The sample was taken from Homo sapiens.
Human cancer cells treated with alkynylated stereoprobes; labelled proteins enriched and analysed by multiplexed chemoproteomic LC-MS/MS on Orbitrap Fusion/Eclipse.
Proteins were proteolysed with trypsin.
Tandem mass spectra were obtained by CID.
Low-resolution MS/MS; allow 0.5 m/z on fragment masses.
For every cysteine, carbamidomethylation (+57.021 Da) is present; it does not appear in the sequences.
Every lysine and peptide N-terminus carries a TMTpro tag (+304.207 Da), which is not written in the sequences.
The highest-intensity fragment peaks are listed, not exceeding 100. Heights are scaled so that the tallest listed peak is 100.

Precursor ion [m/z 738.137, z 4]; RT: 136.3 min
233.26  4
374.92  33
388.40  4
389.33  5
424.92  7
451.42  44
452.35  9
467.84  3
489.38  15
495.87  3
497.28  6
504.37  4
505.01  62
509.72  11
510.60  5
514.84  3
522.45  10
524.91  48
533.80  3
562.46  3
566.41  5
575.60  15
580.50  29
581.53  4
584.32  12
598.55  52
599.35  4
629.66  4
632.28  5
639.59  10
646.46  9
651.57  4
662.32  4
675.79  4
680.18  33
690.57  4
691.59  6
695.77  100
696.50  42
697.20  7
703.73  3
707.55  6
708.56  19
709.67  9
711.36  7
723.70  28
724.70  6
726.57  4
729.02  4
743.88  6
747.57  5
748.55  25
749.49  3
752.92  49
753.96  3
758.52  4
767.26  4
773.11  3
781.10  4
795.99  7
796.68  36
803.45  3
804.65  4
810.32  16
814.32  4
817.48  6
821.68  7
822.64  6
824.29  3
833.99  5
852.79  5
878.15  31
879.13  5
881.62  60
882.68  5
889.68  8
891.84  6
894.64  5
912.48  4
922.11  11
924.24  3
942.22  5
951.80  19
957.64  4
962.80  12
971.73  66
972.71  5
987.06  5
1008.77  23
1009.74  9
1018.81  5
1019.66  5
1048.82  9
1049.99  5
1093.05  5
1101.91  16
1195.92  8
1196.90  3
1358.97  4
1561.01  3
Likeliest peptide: GPFELEAFYSDPQGVPYPEAK
Posterior probability: 99%
Theoretical neutral mass: 2948.5093 Da
Intensity explained: 60%
Backbone bonds with an ion: 12 of 20
Protein match: Heat shock protein 105 kDa (HSPH1, Q92598)
Residues: 438-458
Organism: Homo sapiens
Residues the ladder does not order: G1-E6, P12-G14, P16-Y17
Ion assignments: 695.77 is y10++, 971.73 is b15++, 505.01 is y6++, 598.55 is b8++, 752.92 is y11++, 524.91 is b7++, 451.42 is y1+, 796.68 is y12++, 374.92 is y4++, 680.18 is b9++, 878.15 is y13++, 723.70 is b10++, 748.55 is y4+, 1008.77 is y6+, 951.80 is y14++, 1101.91 is b17++, 489.38 is b6++, 962.80 is b15-H2O++, 922.11 is b14++, 522.45 is y2+, 1048.82 is b7+, 1009.74 is y6+ 13C, 452.35 is y1+ 13C, 987.06 is y15++, 1049.99 is b7+ 13C, 651.57 is y3+, 504.37 is y2-H2O+, 781.10 is b11++, 1561.01 is b11+, 749.49 is y4+ 13C